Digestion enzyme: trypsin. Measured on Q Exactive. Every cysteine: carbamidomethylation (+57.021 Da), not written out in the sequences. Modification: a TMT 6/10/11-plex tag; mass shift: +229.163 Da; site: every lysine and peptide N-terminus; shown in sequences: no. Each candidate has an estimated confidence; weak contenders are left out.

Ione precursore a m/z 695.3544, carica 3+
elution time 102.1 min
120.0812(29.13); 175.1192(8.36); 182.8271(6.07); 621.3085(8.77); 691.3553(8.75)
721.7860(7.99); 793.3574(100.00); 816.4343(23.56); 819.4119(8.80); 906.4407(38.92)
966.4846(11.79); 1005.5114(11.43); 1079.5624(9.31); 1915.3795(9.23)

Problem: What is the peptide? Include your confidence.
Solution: FEDGDLVLFQSNAMLR (very high)

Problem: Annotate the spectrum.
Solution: 120.0812 -> imm(F), 175.1192 -> y1, 621.3085 -> b3, 691.3553 -> y6, 793.3574 -> b5, 819.4119 -> y7, 906.4407 -> b6, 966.4846 -> y8, 1005.5114 -> b7, 1079.5624 -> y9

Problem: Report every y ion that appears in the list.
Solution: y1, y6, y7, y8 and y9.

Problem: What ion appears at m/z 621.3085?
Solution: The peak at m/z 621.3085 is the ion b3, which here means the first 3 residues (FED), charge 1+.